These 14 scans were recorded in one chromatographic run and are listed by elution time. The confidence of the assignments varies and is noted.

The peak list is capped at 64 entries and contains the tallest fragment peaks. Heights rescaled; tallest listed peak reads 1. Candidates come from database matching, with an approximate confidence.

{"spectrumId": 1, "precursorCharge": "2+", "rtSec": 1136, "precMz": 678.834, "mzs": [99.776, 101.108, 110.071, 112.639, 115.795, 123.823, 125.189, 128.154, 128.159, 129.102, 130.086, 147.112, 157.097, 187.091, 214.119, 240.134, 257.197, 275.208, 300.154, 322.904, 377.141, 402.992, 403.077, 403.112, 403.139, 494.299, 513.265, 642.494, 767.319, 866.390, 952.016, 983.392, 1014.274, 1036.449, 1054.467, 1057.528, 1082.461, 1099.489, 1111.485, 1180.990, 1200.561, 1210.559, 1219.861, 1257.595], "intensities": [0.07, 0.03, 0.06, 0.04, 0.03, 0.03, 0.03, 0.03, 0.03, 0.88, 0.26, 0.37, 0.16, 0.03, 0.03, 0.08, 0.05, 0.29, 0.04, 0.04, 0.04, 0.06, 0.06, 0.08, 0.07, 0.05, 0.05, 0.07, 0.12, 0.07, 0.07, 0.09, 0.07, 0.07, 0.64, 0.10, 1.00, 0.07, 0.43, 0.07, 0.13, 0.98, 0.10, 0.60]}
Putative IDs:
1) VGGSSEVEVSEKK plus a sodium ion in place of a proton (+21.982 Da), site not determined | high, 90%
Source protein: Heat shock protein HSP60, putative (A0A3Q0KC41)
Peak assignments:
ion	m/z
imm. K	101.108
a2+	129.102
y1-NH3+	130.086
y1+	147.112
b2+	157.097
b3+	214.119
y2-H2O+	257.197
y2+	275.208
b8+	767.319
b9+	866.390
a11+	1054.467
b11+	1082.461
y11+	1200.561
b12+	1210.559
y12+	1257.595

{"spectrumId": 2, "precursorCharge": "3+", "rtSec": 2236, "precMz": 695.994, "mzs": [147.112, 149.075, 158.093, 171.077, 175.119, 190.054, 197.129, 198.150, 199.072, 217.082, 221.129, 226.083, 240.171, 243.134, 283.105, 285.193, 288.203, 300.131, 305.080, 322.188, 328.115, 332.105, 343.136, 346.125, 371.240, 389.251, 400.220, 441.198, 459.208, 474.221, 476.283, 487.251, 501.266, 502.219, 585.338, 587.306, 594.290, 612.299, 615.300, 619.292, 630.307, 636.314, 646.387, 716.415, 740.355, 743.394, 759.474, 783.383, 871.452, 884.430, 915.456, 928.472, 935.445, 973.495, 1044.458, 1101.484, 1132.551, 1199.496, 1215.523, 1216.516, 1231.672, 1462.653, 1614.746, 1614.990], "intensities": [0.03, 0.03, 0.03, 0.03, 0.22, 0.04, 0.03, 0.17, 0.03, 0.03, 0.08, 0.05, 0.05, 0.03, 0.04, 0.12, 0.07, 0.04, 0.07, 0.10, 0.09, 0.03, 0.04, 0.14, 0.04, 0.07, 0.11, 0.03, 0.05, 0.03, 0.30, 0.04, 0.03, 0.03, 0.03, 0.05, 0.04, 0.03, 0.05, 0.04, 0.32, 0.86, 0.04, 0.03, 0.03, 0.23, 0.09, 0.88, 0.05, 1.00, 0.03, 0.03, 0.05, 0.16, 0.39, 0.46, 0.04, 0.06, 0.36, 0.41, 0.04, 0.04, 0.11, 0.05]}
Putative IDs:
1) [Carbamidomethyl]-VKDTEIQNGC[Carbamidomethyl]TFC[Carbamidomethyl]STIR | moderate, 65%
Peak assignments:
ion	m/z
y1-NH3+	158.093
y1+	175.119
internal DT-H2O	199.072
internal DT	217.082
internal EI	243.134
b2+	285.193
y2+	288.203
internal QNG	300.131
internal DTE-H2O	328.115
internal NGC[Carbamidomethyl]	332.105
internal DTE	346.125
y3-H2O+	371.240
y3+	389.251
b3+	400.220
internal DTEI	459.208
internal KDTE	474.221
y4+	476.283
b4+	501.266
b5-H2O+	612.299
y5-NH3+	619.292
b5+	630.307
y5+	636.314
b6+	743.394
y6+	783.383
b7+	871.452
y7+	884.430
y8+	1044.458
y9+	1101.484
y10+	1215.523
y10+ isotope	1216.516

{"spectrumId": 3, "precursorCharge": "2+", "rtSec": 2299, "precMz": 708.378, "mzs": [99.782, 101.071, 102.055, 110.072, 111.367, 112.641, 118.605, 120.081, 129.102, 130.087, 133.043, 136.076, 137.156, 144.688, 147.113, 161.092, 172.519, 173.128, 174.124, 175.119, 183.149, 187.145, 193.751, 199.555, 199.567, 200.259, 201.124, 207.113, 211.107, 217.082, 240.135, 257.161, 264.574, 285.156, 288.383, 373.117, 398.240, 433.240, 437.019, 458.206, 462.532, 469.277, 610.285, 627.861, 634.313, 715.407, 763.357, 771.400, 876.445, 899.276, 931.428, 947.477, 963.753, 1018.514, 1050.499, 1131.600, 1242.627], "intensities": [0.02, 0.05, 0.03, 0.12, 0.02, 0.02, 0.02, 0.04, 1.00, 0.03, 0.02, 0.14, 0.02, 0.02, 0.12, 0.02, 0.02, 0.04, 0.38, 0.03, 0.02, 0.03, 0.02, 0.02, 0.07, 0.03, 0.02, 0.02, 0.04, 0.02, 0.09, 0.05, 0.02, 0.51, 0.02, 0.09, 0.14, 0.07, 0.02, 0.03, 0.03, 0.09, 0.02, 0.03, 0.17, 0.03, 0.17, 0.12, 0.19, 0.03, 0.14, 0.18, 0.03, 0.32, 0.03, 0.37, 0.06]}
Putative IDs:
1) [Carbamidomethyl]-VQLAALESNSQAK | moderate, 70%
Peak assignments:
ion	m/z
imm. Q	101.071
imm. E	102.055
a1+	129.102
y1-NH3+	130.087
y1+	147.113
y2-NH3+	201.124
internal ES	217.082
a2+	257.161
b2+	285.156
b3+	398.240
y4+	433.240
b4+	469.277
y6+	634.313
y7+	763.357
y8+	876.445
y9+	947.477
y10+	1018.514
y11+	1131.600
y12-NH3+	1242.627

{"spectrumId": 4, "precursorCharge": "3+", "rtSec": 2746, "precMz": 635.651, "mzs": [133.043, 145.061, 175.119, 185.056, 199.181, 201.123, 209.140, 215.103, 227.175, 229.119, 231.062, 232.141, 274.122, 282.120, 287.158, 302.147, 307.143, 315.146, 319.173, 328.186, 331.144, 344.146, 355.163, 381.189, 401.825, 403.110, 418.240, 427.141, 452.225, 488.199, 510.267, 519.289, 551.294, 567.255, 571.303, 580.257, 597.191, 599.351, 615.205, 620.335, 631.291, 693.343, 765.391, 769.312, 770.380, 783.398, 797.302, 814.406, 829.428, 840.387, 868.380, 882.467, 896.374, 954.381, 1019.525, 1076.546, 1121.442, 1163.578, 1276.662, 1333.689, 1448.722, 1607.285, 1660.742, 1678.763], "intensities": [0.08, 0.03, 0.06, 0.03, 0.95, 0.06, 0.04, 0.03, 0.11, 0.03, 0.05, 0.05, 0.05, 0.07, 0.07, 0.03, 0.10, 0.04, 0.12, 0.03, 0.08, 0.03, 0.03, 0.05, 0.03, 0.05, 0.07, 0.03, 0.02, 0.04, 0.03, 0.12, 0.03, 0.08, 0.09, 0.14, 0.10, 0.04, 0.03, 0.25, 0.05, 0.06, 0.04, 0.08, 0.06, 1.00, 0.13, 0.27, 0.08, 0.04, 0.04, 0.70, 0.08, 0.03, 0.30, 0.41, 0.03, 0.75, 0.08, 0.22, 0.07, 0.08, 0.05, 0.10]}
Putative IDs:
1) LIDDN[Deamidated]GISGHVYTTVSGR | high, 95%
Source protein: phosphoglucomutase (alpha-D-glucose-1,6-bisphosphate-dependent) (A0A5K4FE41)
Peak assignments:
ion	m/z
internal SG	145.061
y1+	175.119
a2+	199.181
internal IS	201.123
b2+	227.175
internal ID	229.119
internal DD	231.062
y2+	232.141
internal SGH	282.120
y3-NH3+	302.147
y3+	319.173
internal IDD	344.146
internal SGHV	381.189
internal DDN[Deamidated]G	403.110
y4+	418.240
y9++	510.267
y5+	519.289
y6+	620.335
y7-H2O+	765.391
y7+	783.398
y8+	882.467
y9+	1019.525
y10+	1076.546
y11+	1163.578
y12+	1276.662
y13+	1333.689
y14+	1448.722
y16-H2O+	1660.742
y16+	1678.763

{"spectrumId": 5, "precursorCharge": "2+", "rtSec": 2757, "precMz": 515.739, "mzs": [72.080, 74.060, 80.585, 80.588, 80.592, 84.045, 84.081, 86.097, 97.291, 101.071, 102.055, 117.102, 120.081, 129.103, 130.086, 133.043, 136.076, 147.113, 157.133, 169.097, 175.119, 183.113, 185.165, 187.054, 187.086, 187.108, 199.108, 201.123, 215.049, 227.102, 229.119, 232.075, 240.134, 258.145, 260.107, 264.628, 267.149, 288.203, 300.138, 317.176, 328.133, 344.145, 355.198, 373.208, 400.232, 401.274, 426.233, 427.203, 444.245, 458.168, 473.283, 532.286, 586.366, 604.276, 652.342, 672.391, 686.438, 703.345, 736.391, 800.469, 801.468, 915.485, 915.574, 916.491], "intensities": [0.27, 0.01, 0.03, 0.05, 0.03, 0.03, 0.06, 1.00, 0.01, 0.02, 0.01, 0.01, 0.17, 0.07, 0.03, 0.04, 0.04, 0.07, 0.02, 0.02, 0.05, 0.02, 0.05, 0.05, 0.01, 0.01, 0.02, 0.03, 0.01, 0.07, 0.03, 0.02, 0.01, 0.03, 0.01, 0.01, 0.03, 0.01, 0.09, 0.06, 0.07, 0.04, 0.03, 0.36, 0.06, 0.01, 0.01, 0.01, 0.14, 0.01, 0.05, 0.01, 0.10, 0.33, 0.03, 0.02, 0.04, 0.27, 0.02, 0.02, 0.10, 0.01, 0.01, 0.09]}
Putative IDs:
1) C[Pyro-carbamidomethyl]AIVC[Carbamidomethyl]APEK | moderate, 75%
Peak assignments:
ion	m/z
imm. V	72.080
imm. E-H2O	84.045
imm. K-NH3	84.081
imm. L/I	86.097
imm. E	102.055
y1-H2O+	129.103
y1-NH3+	130.086
imm. C(cam)	133.043
y1+	147.113
internal AP	169.097
a2+	187.054
internal PE-CO	199.108
b2+	215.049
internal PE	227.102
internal C[Carbamidomethyl]A	232.075
y2-H2O+	258.145
internal VC[Carbamidomethyl]	260.107
a3+	300.138
b3+	328.133
y3-H2O+	355.198
y3+	373.208
y4-H2O+	426.233
b4+	427.203
y4+	444.245
internal C[Carbamidomethyl]APE	458.168
y5+	604.276
y6+	703.345

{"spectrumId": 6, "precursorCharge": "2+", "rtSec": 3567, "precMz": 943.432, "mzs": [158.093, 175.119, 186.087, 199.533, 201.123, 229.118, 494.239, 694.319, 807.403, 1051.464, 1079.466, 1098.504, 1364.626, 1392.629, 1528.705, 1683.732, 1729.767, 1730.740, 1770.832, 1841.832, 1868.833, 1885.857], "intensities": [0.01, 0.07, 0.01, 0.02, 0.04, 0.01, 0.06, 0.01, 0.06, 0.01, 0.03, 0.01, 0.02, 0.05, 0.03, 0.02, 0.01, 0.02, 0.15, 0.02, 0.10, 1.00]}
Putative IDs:
1) DLENANASLELAETSMR with a sodium ion in place of a proton (+21.982 Da) (unlocalised) | low, 40%
Peak assignments:
ion	m/z
y1-NH3+	158.093
y1+	175.119
a2+	201.123
b2+	229.118
y4+	494.239
y6+	694.319
y7+	807.403
a10+	1051.464
b10+	1079.466
a13+	1364.626
b13+	1392.629
y14+	1528.705
y16+	1770.832
p+	1885.857

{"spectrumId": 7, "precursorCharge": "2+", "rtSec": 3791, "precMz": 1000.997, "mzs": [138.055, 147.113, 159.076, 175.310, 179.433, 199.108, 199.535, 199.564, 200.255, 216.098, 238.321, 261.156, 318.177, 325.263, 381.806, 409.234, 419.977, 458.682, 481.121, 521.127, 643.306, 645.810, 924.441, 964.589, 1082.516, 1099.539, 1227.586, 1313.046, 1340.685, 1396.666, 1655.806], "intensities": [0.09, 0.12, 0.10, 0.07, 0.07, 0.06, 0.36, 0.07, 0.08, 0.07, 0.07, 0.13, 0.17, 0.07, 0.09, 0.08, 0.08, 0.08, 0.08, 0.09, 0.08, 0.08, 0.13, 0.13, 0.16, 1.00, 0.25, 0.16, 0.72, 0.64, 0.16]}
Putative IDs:
1) ASGSSSAILQPFLDSTVGNK with a sodium ion in place of a proton (+21.982 Da); the site is not settled | low, 40%
Peak assignments:
ion	m/z
y1+	147.113
b2+	159.076
b3+	216.098
y2+	261.156
y3+	318.177
b8-H2O+	643.306
y10-NH3+	1082.516
y10+	1099.539
y11+	1227.586
y12+	1340.685
b14+	1396.666

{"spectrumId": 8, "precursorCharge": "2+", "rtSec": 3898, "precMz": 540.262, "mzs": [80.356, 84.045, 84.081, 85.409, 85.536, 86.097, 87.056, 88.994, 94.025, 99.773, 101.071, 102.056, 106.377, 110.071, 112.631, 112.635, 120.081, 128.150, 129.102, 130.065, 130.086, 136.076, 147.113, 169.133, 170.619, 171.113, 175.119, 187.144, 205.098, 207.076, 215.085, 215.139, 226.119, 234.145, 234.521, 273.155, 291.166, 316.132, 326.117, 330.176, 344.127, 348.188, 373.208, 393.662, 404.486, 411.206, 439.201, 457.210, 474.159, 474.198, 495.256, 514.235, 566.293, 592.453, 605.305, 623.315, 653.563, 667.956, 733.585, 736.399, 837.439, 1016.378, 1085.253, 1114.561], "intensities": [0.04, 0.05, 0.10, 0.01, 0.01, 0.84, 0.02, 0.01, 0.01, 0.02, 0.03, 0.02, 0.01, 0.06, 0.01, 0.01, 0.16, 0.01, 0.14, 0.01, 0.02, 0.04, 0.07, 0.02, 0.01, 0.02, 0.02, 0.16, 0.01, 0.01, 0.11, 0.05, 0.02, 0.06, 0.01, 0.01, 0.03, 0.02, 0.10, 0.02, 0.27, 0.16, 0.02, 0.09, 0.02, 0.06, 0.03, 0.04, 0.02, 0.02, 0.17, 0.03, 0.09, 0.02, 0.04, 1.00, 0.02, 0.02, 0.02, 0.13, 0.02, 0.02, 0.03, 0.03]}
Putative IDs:
1) C[Pyro-carbamidomethyl]VTLGAFGGSK | moderate, 75%
Peak assignments:
ion	m/z
imm. K-NH3	84.081
imm. L/I	86.097
imm. F	120.081
y1-H2O+	129.102
y1-NH3+	130.086
y1+	147.113
internal LG	171.113
internal TL-CO	187.144
internal FG	205.098
a2+	215.085
internal TL	215.139
y2+	234.145
y3-H2O+	273.155
y3+	291.166
a3+	316.132
b3-H2O+	326.117
y4-H2O+	330.176
b3+	344.127
y4+	348.188
b4-H2O+	439.201
b4+	457.210
y5+	495.256
b5+	514.235
y6+	566.293
y7-H2O+	605.305
y7+	623.315
y8+	736.399
y9+	837.439

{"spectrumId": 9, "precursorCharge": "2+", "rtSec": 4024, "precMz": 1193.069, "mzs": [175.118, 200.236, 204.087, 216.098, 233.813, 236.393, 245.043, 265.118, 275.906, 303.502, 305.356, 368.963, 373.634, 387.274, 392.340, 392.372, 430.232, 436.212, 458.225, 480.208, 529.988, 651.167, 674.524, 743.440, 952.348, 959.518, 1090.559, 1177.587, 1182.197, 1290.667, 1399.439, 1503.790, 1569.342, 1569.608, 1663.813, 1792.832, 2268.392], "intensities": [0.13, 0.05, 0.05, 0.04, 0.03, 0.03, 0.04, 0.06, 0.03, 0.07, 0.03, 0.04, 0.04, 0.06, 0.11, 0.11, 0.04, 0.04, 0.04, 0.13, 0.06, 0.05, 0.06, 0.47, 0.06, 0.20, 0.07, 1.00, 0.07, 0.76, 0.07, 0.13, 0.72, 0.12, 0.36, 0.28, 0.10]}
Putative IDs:
1) YTSQIEC[Carbamidomethyl]NVISMTDGE[Carbamidomethyl]ILVR | moderate, 70%
Peak assignments:
ion	m/z
y1+	175.118
internal SQ	216.098
b2+	265.118
y3+	387.274
internal TSQI	430.232
internal SQIE	458.225
b4+	480.208
y6+	743.440
y8+	959.518
y9+	1090.559
y10+	1177.587
y11+	1290.667
y13+	1503.790
y14+	1663.813
y15+	1792.832

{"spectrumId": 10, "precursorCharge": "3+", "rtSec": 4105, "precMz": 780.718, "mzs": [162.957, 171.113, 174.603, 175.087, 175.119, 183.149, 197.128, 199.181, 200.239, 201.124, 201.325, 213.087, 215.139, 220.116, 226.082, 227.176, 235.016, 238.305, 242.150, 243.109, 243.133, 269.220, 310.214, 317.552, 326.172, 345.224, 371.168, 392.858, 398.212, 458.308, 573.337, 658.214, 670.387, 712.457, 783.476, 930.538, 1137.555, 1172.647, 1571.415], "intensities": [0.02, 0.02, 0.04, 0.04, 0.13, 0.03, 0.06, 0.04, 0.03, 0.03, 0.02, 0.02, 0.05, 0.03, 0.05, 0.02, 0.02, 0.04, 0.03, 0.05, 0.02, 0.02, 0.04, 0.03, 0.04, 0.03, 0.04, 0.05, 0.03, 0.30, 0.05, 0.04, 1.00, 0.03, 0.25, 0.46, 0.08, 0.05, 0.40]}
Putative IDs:
1) TN[Deamidated]GNTGM[Oxidation]SFIQNQFIPDLAVR | low, 50%
2) TNGNTGM[Oxidation]SFIQNQFIPDLAVR selected as M+1 | very low, 30%
3) TNGN[Deamidated]TGM[Oxidation]SFIQNQFIPDLAVR | very low, 10%
Source protein: Protein YIF1 (A0A3Q0KDC4)
Peak assignments (first sequence):
ion	m/z
internal AV	171.113
y1+	175.119
internal PD	213.087
internal IQ	242.150
internal QN	243.109
internal IPD	326.172
y3+	345.224
internal QNQ	371.168
y4+	458.308
y5+	573.337
y6+	670.387
y7+	783.476
y8+	930.538
y10+	1172.647

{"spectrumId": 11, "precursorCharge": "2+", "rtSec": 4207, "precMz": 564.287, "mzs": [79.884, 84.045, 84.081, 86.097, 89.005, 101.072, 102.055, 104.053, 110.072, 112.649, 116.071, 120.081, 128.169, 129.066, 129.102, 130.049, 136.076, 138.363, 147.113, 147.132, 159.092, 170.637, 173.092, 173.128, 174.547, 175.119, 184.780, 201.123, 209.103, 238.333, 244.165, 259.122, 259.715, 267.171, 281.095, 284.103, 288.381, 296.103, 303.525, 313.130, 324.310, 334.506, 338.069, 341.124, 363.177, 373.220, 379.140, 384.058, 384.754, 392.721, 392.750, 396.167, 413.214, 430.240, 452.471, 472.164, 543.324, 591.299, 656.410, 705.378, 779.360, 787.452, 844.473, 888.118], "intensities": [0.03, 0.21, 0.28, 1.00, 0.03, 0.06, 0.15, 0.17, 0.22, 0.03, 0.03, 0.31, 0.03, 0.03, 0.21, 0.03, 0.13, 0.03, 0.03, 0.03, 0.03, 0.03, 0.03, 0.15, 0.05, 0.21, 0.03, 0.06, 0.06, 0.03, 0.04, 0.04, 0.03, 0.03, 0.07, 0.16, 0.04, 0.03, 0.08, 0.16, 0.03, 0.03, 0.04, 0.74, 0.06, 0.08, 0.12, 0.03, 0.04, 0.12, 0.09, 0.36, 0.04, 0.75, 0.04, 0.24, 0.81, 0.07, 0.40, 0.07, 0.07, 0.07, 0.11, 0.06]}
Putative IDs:
1) WN[Ammonia-loss]GMILGPTR | moderate, 70%
Peak assignments:
ion	m/z
imm. L/I	86.097
imm. M	104.053
imm. W	159.092
y1+	175.119
b2+	284.103
a3+	313.130
b3+	341.124
y3+	373.220
y4-NH3+	413.214
y4+	430.240
b4+	472.164
y5+	543.324
y6+	656.410
y7+	787.452
y8+	844.473

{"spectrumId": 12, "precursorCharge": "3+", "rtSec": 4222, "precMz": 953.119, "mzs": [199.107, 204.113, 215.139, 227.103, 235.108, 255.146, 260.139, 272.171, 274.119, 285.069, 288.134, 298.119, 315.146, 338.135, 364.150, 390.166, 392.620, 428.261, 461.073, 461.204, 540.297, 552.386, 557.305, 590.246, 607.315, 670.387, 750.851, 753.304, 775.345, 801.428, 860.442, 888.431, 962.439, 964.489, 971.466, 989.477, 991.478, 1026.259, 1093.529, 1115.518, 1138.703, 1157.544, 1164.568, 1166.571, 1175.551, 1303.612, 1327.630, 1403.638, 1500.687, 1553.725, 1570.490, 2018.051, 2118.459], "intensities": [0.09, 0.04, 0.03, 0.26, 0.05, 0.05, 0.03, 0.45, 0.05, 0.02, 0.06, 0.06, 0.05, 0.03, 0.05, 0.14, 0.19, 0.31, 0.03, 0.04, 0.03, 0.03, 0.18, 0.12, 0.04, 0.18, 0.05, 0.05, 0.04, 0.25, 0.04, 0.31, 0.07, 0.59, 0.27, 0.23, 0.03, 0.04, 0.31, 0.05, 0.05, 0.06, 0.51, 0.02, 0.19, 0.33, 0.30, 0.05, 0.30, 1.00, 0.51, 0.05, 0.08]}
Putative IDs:
1) KSDISDEITWQPEYAEYMIEGVPR selected as M+1 | very high, 99%
Source protein: Glutamate--cysteine ligase (A0A3Q0KCJ1)
Peak assignments:
ion	m/z
b2-NH3+	199.107
internal IT	215.139
internal PE	227.103
internal YA	235.108
y2-NH3+	255.146
internal TW-CO	260.139
y2+	272.171
internal TW	288.134
internal WQ	315.146
internal EYA	364.150
internal PEY	390.166
y4+	428.261
internal PEYA	461.204
y5+	557.305
internal PEYAE	590.246
y6+	670.387
internal PEYAEY	753.304
b7+	775.345
y7+	801.428
b8+	888.431
y8+	964.489
b9-H2O+	971.466
b9+	989.477
y9+	1093.529
b10-H2O+	1157.544
y10+	1164.568
b10+	1175.551
b11+	1303.612
y11+	1327.630
y13+	1553.725

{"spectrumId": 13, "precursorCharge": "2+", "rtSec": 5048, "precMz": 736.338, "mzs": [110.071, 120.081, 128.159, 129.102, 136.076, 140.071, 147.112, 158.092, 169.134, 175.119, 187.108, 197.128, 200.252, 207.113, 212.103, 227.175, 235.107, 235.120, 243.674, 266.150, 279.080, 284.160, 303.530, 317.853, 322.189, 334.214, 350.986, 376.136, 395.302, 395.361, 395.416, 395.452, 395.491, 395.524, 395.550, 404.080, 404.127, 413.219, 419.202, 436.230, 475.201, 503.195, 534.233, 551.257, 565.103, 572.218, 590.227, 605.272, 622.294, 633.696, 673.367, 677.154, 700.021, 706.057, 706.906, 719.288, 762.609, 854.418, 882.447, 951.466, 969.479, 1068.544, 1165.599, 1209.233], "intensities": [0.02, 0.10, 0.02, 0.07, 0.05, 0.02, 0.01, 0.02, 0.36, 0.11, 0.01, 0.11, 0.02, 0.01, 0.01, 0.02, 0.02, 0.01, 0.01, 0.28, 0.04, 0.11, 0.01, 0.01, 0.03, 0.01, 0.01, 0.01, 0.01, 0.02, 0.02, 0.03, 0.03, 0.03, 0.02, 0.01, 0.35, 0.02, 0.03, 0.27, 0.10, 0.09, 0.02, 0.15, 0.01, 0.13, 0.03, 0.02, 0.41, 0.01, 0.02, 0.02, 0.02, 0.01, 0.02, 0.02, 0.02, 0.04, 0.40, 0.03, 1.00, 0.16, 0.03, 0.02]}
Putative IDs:
1) C[Pyro-carbamidomethyl]YPVSFLADNFR | moderate, 75%
Peak assignments:
ion	m/z
imm. F	120.081
imm. Y	136.076
y1-NH3+	158.092
internal PV-CO	169.134
y1+	175.119
internal VS	187.108
internal PV	197.128
internal SF-CO	207.113
internal SF	235.107
internal PVS-H2O	266.150
a2+	279.080
internal PVS	284.160
y2+	322.189
a3+	376.136
b3+	404.127
y3-NH3+	419.202
y3+	436.230
a4+	475.201
b4+	503.195
y4-NH3+	534.233
y4+	551.257
b5-H2O+	572.218
b5+	590.227
y5-NH3+	605.272
y5+	622.294
b6-H2O+	719.288
y7+	882.447
y8-H2O+	951.466
y8+	969.479
y9+	1068.544
y10+	1165.599

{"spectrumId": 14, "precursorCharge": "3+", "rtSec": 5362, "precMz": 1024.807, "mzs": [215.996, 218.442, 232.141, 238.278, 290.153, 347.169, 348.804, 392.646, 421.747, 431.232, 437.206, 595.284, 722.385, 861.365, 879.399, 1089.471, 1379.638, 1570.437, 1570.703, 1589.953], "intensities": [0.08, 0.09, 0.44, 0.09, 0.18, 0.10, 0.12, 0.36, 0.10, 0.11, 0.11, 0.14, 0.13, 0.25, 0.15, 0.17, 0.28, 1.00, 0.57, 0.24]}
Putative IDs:
1) [Carbamidomethyl]-M[Oxidation]IIGDEELDQSFELGQEVEELTFDGR | low, 40%
Peak assignments:
ion	m/z
y2+	232.141
a2+	290.153
y3+	347.169
b3+	431.232
y5+	595.284
b7+	861.365
b9+	1089.471
y12+	1379.638

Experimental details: This one is from Schistosoma mansoni. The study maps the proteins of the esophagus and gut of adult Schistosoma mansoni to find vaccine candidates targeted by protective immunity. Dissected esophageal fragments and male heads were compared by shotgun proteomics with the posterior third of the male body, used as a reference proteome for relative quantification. Experimental condition: material: esophageal fragment; time: adult, 45 days after mouse infection. The digest was prepared with trypsin.